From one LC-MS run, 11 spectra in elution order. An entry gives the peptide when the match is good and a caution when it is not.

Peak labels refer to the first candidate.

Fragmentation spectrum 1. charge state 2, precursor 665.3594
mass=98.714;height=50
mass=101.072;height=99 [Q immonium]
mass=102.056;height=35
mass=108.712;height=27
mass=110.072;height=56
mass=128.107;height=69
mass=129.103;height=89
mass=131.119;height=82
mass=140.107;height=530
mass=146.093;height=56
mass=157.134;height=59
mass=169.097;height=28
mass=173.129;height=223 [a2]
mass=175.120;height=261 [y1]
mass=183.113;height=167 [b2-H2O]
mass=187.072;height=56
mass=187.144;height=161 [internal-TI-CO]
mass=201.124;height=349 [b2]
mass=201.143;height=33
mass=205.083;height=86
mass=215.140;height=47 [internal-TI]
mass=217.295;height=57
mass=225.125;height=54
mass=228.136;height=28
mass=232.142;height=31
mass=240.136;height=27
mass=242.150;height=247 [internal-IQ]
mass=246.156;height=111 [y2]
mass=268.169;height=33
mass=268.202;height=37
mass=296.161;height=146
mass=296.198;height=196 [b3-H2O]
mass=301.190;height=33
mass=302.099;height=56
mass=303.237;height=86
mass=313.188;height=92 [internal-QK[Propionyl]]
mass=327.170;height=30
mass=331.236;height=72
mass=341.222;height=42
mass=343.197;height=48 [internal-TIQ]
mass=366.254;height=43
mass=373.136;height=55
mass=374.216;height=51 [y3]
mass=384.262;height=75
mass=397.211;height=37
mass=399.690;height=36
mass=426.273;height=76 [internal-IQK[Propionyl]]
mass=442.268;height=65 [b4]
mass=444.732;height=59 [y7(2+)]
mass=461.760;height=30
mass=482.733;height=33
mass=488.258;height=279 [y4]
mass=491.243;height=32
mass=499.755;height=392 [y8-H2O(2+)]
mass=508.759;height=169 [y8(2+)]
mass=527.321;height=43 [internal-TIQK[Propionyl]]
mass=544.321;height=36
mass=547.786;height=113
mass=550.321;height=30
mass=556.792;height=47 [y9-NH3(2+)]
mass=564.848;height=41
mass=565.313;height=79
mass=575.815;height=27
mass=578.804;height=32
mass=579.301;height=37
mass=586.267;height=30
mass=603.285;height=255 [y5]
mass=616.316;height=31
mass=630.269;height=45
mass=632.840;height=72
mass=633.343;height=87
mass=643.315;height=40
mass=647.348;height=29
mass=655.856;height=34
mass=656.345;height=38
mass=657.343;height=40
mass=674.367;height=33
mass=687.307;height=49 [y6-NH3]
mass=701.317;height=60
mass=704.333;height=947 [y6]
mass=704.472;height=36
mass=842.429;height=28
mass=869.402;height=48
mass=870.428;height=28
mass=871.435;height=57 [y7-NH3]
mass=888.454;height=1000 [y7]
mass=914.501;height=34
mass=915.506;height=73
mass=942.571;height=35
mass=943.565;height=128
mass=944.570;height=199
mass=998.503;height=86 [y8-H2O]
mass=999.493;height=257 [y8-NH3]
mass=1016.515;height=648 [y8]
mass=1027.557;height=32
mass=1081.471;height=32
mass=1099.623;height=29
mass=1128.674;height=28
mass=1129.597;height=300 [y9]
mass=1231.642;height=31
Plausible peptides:
* VTIQK[Propionyl]TDNQAR - very likely
Modifications: propionylation on K5
Organism: Homo sapiens
Order taken from the database: V1-T2

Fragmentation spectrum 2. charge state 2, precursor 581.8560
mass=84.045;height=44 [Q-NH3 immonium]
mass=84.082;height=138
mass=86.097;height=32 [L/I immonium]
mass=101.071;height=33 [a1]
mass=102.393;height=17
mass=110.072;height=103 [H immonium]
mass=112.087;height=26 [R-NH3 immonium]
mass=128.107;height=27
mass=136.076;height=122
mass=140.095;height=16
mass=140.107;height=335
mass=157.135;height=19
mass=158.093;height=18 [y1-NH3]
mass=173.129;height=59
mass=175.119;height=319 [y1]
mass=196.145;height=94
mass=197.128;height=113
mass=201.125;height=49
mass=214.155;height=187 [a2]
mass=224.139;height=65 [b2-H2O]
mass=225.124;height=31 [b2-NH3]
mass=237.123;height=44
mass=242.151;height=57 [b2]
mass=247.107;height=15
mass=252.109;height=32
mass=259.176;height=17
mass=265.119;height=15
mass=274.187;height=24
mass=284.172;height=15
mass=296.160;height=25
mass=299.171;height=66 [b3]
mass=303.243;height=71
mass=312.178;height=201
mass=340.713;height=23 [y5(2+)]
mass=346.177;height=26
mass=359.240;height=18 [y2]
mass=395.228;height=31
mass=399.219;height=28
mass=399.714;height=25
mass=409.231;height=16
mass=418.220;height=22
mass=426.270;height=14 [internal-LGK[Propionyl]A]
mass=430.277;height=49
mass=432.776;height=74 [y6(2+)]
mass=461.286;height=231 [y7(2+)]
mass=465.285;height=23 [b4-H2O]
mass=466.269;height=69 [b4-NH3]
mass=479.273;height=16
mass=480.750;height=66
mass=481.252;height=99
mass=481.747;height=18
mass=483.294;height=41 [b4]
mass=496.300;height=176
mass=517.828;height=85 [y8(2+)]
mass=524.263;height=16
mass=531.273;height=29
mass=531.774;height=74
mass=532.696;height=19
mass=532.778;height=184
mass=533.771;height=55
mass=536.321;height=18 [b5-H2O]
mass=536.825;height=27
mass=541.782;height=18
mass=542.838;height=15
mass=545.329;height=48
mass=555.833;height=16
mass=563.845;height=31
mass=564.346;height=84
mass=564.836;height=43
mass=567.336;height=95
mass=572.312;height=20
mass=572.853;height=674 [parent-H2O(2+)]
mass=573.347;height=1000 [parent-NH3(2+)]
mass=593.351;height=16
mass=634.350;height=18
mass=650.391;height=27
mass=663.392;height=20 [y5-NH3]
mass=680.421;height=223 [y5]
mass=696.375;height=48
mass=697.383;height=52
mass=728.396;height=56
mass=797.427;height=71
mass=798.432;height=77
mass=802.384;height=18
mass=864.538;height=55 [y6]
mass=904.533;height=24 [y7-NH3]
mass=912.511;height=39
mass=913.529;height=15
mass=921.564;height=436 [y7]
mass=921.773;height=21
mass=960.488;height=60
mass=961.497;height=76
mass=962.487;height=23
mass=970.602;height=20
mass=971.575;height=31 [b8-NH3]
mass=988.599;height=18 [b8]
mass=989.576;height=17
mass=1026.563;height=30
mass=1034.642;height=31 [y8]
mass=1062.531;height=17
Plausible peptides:
* QLGK[Propionyl]AHLK[Propionyl]R - toss-up
* QLGK[Propionyl]ALHK[Propionyl]R - toss-up
The order of two neighbouring residues is in doubt.

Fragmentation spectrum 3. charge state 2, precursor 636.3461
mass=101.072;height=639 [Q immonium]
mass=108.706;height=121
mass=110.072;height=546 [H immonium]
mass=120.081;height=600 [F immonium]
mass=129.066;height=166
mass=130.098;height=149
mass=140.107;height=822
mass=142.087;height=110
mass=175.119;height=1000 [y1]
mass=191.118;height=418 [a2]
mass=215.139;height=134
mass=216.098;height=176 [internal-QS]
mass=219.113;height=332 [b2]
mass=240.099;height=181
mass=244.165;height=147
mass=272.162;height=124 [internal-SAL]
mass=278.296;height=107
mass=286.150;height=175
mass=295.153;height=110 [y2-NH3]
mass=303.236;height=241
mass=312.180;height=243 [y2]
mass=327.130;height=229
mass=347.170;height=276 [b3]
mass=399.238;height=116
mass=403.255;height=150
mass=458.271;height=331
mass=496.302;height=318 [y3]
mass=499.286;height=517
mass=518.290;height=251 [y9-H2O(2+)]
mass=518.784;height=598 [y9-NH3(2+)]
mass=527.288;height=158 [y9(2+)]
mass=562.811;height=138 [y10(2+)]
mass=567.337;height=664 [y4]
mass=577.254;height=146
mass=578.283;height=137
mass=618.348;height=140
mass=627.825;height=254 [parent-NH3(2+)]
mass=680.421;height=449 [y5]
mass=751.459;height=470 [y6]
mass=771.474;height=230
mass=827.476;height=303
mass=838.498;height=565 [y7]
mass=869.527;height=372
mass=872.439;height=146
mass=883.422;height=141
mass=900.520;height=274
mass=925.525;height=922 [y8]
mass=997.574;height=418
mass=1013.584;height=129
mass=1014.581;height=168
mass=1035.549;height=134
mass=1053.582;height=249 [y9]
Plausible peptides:
* FAQSSALAK[Propionyl]HR - very likely
Modifications: propionylation on K9
Organism: Homo sapiens
Order taken from the database: none

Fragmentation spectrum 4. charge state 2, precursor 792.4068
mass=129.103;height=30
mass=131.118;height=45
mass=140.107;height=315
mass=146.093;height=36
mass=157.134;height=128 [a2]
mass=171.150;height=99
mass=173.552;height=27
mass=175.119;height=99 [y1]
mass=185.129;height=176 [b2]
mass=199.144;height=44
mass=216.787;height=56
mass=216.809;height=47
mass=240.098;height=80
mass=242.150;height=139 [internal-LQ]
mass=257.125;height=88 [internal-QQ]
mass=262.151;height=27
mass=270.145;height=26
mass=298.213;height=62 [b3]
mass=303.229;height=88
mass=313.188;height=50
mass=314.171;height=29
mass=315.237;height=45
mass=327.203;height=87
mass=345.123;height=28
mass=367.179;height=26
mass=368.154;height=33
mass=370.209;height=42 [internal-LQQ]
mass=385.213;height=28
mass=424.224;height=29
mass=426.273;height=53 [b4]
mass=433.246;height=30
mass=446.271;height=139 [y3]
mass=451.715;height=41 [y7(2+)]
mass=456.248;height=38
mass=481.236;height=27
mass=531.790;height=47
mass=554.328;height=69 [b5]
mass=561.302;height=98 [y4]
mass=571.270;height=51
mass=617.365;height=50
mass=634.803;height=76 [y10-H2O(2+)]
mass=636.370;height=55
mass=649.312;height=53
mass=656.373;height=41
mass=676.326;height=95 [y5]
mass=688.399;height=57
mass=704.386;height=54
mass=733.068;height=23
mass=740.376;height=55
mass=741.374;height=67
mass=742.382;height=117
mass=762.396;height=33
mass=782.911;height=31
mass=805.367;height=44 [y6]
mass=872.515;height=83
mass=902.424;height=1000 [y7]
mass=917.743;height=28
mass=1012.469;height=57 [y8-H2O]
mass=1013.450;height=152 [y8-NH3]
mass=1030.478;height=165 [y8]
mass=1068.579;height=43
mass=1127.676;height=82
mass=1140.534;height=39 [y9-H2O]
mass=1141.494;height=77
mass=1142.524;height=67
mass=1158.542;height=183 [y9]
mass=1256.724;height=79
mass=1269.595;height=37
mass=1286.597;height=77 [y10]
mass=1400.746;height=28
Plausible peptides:
* ALLQQQPEDDSK[Propionyl]R - very likely
Modifications: propionylation on K12
Organism: Homo sapiens
Order taken from the database: A1-L2, S11-K12

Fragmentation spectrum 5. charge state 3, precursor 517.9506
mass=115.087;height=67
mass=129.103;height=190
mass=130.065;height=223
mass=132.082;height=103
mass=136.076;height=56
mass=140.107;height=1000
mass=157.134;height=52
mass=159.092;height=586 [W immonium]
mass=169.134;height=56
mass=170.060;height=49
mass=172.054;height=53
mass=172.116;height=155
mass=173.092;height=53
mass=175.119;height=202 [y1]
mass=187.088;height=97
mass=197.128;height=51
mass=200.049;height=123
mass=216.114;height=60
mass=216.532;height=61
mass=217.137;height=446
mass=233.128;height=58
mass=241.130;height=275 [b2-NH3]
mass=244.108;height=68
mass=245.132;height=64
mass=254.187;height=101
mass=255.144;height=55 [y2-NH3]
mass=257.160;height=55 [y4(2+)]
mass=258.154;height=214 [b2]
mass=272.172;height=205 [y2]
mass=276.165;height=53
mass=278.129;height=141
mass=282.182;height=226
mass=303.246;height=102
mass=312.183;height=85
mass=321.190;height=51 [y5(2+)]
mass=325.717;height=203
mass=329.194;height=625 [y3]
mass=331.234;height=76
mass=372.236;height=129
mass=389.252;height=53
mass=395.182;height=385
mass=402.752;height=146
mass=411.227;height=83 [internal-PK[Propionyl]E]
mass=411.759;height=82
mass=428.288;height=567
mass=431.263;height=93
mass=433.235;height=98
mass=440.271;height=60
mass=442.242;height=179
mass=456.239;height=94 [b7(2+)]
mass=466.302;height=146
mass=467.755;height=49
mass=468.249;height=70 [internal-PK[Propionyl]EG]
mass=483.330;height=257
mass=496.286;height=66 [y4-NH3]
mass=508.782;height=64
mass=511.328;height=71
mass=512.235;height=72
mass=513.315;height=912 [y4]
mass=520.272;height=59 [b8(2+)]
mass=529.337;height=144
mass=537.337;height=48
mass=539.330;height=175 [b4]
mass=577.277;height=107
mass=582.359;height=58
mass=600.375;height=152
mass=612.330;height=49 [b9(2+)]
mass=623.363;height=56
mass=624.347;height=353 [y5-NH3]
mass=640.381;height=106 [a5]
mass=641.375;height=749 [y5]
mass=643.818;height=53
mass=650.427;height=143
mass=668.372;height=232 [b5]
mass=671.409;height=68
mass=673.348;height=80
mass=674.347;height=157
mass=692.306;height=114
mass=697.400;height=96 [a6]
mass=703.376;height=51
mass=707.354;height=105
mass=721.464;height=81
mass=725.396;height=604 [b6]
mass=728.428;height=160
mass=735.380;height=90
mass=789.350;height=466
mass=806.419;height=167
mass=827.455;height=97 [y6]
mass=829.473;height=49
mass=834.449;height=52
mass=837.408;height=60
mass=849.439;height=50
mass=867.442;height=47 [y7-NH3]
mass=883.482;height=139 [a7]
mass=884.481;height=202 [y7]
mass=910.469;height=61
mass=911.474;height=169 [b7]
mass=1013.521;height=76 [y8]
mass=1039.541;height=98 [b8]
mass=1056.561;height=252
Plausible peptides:
* TRPK[Propionyl]EGWQK[Propionyl]GPR - very likely
Modifications: propionylation on K4 and propionylation on K9
Organism: Homo sapiens
Order taken from the database: T1-R2, P3-K4

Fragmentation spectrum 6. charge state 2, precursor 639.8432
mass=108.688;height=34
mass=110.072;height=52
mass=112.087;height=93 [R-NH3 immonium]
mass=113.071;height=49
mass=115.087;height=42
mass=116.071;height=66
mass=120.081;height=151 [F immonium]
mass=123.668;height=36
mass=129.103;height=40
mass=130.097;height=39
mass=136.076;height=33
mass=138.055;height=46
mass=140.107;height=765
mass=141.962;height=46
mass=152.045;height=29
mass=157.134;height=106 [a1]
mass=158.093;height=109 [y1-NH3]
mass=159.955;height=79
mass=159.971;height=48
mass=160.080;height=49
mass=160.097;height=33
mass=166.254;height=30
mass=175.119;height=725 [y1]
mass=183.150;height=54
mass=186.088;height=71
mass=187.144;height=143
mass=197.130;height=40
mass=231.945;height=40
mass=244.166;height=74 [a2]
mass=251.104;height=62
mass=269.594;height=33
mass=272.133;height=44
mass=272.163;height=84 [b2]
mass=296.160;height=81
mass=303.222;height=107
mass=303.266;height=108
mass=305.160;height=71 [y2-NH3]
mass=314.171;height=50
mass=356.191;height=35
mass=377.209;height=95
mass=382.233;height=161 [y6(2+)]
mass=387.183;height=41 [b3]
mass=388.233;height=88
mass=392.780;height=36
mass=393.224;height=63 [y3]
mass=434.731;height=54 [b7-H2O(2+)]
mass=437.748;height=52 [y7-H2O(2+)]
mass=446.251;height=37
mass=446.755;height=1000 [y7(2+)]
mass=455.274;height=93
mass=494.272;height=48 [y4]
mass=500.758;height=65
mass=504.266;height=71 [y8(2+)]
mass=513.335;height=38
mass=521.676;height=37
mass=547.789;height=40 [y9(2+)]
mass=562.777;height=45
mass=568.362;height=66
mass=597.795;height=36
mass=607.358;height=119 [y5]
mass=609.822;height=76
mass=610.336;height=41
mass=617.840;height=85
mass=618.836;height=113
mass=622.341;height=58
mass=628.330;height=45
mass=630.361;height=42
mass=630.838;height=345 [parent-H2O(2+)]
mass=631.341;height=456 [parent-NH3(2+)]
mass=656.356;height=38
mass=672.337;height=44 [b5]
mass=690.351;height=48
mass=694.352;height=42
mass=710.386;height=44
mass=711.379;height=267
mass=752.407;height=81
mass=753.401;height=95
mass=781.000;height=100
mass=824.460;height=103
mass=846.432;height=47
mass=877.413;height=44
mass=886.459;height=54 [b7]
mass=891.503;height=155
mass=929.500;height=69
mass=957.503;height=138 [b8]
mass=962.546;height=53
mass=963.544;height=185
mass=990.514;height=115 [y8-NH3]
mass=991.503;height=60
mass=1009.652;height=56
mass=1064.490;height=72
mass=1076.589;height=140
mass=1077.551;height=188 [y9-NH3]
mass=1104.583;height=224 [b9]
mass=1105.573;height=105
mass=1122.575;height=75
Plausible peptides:
* K[Propionyl]SDERLTAFR - very likely
Modifications: propionylation on K1
Organism: Homo sapiens
Order taken from the database: none

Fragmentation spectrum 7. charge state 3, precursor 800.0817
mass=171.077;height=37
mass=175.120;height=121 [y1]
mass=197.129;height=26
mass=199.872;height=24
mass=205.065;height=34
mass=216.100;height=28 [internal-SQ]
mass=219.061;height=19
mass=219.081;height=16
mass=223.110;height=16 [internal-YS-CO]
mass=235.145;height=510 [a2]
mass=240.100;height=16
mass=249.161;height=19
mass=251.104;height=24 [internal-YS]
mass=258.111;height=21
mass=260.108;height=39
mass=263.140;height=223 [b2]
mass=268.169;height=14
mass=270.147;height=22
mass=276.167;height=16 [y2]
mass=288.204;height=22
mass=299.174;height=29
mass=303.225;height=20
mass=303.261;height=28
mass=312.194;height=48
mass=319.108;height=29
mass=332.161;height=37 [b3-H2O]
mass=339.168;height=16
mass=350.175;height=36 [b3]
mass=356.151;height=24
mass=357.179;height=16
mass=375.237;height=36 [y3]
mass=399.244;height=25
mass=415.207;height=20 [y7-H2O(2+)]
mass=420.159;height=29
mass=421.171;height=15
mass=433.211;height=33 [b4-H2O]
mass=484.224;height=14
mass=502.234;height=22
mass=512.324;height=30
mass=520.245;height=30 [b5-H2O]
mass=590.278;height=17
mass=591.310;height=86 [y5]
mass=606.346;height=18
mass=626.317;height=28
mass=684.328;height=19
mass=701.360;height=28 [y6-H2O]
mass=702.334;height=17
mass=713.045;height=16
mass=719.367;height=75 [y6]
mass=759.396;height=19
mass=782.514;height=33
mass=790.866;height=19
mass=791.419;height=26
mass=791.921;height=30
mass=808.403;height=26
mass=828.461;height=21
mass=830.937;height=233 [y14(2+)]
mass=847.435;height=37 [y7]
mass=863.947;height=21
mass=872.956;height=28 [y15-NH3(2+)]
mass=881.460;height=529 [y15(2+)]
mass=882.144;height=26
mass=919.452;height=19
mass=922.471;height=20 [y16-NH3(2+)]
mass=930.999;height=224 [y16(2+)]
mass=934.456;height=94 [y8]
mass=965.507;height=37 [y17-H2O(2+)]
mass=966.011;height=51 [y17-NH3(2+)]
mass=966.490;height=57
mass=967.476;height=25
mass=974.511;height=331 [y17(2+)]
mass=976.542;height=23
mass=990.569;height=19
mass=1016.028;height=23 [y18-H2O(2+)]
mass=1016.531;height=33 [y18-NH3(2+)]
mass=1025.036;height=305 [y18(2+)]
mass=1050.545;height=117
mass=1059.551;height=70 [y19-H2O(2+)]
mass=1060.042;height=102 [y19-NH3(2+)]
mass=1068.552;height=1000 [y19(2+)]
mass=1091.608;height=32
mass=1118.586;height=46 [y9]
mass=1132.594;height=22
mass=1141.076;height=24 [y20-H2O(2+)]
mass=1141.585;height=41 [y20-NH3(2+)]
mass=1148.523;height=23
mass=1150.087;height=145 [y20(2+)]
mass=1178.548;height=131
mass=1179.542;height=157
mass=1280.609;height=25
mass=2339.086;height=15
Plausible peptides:
* VYSTSVTGSREIK[Propionyl]SQQSEVTR - very likely
Modifications: propionylation on K13
Organism: Homo sapiens
Order taken from the database: G8-I12, S17-E18

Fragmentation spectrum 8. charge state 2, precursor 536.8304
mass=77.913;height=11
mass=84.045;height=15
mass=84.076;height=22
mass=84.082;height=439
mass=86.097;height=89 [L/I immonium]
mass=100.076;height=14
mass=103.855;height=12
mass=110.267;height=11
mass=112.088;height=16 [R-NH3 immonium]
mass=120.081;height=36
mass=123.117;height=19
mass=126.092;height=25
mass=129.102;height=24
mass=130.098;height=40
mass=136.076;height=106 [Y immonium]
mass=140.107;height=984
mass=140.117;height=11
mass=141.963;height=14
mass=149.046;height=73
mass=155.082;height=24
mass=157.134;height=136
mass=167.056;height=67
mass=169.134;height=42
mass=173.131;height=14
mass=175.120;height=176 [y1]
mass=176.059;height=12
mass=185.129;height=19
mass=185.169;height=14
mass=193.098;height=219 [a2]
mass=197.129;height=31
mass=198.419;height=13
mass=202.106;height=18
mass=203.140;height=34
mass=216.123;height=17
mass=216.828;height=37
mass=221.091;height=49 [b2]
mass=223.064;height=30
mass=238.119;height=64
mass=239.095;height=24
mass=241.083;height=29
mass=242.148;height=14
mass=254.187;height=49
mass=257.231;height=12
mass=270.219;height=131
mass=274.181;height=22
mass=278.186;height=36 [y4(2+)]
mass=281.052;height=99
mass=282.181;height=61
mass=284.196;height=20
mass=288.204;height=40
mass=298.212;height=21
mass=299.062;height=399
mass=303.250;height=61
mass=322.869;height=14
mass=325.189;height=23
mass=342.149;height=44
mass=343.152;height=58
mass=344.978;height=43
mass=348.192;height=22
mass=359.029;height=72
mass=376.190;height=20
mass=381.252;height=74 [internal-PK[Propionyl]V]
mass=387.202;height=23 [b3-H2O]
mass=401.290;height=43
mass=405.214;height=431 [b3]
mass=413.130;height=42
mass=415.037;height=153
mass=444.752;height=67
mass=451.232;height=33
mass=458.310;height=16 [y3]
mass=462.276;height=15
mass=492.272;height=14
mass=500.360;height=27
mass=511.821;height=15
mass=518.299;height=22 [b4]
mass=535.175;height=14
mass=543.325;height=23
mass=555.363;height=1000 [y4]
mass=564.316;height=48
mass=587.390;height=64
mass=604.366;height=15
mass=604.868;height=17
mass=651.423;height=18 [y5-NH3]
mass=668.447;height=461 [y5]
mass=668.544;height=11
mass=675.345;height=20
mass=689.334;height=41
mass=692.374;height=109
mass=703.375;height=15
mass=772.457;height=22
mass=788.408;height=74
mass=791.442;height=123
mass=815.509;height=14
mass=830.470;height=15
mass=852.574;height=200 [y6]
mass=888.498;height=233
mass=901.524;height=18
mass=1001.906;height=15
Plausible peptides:
* GYK[Propionyl]LPK[Propionyl]VR - very likely
Modifications: propionylation on K3 and propionylation on K6
Organism: Homo sapiens
Order taken from the database: G1-Y2, K6-V7

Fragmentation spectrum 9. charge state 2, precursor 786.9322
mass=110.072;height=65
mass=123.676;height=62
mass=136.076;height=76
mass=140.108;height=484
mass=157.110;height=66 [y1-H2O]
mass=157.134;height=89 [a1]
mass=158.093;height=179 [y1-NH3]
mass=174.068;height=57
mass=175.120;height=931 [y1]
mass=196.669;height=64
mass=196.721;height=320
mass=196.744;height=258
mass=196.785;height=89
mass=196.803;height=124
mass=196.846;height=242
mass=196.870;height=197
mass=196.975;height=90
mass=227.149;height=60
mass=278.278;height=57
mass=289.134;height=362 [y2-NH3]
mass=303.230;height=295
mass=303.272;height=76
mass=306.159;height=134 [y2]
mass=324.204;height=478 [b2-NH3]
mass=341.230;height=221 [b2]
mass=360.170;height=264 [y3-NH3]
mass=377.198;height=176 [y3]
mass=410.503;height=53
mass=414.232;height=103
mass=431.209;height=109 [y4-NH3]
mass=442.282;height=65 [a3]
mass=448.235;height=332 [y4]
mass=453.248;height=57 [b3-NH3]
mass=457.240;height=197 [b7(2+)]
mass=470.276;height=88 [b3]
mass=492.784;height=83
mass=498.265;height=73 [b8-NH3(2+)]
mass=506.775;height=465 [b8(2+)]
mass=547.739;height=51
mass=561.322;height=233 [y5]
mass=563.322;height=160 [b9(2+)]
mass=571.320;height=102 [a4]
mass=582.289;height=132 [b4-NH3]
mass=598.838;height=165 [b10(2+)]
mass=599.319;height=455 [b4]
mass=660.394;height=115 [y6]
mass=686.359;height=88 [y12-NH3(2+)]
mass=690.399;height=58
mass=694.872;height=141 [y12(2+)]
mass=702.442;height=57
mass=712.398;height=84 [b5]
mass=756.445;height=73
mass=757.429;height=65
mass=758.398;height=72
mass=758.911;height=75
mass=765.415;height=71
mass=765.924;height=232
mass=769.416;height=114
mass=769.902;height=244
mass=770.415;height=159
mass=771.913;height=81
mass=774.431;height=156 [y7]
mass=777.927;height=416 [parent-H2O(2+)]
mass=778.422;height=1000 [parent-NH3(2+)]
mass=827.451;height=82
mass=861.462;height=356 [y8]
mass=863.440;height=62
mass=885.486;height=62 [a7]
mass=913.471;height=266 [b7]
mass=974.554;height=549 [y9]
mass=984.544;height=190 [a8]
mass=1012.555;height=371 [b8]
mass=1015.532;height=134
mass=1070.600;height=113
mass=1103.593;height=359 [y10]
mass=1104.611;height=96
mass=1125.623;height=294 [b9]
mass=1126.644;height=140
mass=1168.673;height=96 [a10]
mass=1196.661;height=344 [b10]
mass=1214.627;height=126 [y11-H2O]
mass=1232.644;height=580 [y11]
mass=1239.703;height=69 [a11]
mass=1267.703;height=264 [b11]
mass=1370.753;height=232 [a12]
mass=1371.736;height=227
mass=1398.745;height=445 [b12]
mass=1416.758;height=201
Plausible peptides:
* K[Propionyl]REELSNVLAAMR - likely
* [Propionyl]-KREELSNVLAAMR - long shot
Localization is not certain.
Organism: Homo sapiens

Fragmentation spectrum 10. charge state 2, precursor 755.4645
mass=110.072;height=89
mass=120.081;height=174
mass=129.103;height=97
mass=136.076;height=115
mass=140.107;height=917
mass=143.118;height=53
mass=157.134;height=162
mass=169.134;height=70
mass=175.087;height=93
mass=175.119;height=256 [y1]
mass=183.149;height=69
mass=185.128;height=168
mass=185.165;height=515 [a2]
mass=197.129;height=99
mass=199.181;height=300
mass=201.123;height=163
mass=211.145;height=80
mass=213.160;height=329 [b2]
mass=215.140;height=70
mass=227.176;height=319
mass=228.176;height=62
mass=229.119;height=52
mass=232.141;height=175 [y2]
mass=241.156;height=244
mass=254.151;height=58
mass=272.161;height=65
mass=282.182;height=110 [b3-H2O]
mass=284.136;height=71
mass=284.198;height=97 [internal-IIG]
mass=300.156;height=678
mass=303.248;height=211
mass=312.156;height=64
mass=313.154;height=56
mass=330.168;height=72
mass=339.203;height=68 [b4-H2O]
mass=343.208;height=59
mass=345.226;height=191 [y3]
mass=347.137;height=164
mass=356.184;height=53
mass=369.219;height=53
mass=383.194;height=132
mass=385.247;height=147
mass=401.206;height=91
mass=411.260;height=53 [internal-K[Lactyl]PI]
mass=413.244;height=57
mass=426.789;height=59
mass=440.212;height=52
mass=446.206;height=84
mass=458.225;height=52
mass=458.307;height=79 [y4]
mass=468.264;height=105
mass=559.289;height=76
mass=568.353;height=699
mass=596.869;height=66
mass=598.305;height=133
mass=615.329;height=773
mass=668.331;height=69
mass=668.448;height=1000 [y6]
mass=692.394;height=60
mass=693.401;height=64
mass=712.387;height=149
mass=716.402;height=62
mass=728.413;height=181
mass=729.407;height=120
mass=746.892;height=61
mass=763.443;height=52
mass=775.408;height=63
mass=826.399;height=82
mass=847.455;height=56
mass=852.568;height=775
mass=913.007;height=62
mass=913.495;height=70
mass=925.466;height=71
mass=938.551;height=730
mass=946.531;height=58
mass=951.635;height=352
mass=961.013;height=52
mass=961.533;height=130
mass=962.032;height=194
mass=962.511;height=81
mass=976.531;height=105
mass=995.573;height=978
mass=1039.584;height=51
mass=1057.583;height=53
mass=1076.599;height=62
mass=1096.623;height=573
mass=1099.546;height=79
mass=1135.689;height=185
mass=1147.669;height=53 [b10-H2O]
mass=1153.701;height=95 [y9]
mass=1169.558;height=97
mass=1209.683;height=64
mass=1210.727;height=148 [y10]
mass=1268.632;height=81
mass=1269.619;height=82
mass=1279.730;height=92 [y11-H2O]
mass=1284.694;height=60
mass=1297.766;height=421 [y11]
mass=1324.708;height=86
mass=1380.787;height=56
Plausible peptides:
* LVSGWVK[Lactyl]PIIIGR - likely

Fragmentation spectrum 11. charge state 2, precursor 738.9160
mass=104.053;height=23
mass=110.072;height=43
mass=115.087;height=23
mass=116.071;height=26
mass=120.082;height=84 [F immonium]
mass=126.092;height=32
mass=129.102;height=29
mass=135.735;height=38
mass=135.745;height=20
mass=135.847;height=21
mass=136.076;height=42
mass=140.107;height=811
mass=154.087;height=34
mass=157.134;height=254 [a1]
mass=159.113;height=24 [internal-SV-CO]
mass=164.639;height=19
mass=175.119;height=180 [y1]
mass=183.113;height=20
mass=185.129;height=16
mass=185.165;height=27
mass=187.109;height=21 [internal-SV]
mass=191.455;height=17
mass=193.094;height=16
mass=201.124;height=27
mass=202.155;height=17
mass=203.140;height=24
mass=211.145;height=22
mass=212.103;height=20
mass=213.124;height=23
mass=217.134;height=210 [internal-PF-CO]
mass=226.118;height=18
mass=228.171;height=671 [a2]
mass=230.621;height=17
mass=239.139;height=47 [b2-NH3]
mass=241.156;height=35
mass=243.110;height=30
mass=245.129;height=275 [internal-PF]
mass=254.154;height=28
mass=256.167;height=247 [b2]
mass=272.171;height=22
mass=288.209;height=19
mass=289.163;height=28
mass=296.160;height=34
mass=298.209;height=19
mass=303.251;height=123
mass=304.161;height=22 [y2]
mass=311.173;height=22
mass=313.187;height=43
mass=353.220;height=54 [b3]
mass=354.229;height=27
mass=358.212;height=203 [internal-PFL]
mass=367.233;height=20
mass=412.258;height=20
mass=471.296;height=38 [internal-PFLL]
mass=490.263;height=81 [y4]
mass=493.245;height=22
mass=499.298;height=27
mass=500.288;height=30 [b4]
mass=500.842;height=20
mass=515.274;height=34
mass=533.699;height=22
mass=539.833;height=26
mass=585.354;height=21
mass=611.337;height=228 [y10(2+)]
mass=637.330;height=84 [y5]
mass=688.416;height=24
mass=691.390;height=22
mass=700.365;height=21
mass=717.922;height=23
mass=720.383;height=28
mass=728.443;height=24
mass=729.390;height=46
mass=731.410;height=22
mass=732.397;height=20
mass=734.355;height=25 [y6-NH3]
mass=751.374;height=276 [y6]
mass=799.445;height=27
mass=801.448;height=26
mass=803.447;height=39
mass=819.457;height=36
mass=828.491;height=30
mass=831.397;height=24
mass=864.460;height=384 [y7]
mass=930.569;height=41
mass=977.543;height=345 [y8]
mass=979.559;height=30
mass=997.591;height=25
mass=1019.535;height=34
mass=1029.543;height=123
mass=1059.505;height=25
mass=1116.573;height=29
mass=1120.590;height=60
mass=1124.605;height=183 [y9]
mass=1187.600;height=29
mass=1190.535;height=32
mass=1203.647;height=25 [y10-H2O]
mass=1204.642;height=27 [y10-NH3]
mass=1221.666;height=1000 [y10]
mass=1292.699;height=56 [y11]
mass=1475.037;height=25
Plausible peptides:
* K[Propionyl]APFLLNFSVER - very likely
Modifications: propionylation on K1
Organism: Homo sapiens
Order taken from the database: S9-V10

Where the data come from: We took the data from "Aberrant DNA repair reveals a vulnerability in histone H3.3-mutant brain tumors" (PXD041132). Sample: Homo sapiens. Total extracts run on SDS-PAGE; histone and SNAP-H3.3 bands excised, propionylated, trypsin digested, C8 StageTip cleaned; C18 nanoLC 50-min gradient, Q Exactive HF DDA top10. Recorded for this sample: strain: U2OS; material: cells (histone gel bands from total extract). The enzyme used for digestion was trypsin. The spectra come from Q Exactive HF, and fragmentation was by HCD.